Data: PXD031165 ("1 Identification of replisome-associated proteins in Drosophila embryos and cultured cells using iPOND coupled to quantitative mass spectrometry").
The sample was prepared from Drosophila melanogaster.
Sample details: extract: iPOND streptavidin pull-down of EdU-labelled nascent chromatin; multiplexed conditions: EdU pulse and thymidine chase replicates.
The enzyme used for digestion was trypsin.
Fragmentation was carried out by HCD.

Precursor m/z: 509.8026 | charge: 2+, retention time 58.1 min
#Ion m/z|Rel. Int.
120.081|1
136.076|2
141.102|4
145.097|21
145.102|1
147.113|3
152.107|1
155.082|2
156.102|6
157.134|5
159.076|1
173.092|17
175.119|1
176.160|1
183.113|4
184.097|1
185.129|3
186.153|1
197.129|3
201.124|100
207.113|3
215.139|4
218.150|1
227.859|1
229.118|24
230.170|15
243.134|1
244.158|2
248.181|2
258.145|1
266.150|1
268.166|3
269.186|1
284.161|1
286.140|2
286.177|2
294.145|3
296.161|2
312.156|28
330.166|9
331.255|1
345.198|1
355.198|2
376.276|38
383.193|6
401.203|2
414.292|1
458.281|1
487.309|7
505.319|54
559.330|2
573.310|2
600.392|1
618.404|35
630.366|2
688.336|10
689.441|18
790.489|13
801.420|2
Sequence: DITALEK(+229.16) (confidence 0.95)
Mods: a TMT 6/10/11-plex tag on K7; Theoretical neutral mass: 1017.5909 Da; Intensity explained: 85%; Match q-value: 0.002
Peaks accounted for:
- 145.097: internal TA-28
- 155.082: internal TA-18
- 157.134: internal AL-28
- 173.092: internal TA
- 185.129: internal AL
- 197.129: internal IT-18
- 201.124: a(2)
- 215.139: internal IT
- 229.118: b(2)
- 230.170: intact tag
- 243.134: internal LE
- 268.166: internal ITA-18
- 286.177: internal ITA
- 312.156: b(3)-18
- 330.166: b(3)
- 376.276: y(1)
- 383.193: b(4)-18
- 401.203: b(4)
- 487.309: y(2)-18
- 505.319: y(2)
- 600.392: y(3)-18
- 618.404: y(3)
- 689.441: y(4)
- 790.489: y(5)